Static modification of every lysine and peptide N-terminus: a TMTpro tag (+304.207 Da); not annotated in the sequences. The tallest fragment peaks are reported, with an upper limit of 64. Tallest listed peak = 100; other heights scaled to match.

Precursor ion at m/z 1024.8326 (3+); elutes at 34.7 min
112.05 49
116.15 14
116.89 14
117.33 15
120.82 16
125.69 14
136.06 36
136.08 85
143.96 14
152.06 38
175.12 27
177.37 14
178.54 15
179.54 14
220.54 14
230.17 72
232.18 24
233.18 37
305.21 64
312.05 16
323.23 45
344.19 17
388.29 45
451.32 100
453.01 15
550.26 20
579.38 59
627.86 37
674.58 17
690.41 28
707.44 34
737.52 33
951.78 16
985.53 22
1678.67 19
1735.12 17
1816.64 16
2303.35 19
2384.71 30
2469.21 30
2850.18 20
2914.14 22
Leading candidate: KSLDSDESEDEEDDYQQK
How sure: good, 90%
Molecular formula: C110[13C]21H205N25[15N]6O52
Bond coverage: 6 of 17
Protein: 28 kDa heat- and acid-stable phosphoprotein (PDAP1, Q13442)
Fragment assignments: {"imm. Y": 136.08, "whole tag": 305.21, "y1": 451.32, "y2": 579.38, "b6²⁺": 627.86, "y3-NH3": 690.41, "y3": 707.44, "b1": 737.52, "y5": 985.53}

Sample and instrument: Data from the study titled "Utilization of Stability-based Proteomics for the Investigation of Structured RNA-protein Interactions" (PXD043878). Species sampled: Homo sapiens. Sample details: strain: LNCaP; material: nuclear lysate. Digestion of the proteins employed trypsin. Fragment spectra were generated by HCD and measured on Orbitrap Exploris 480.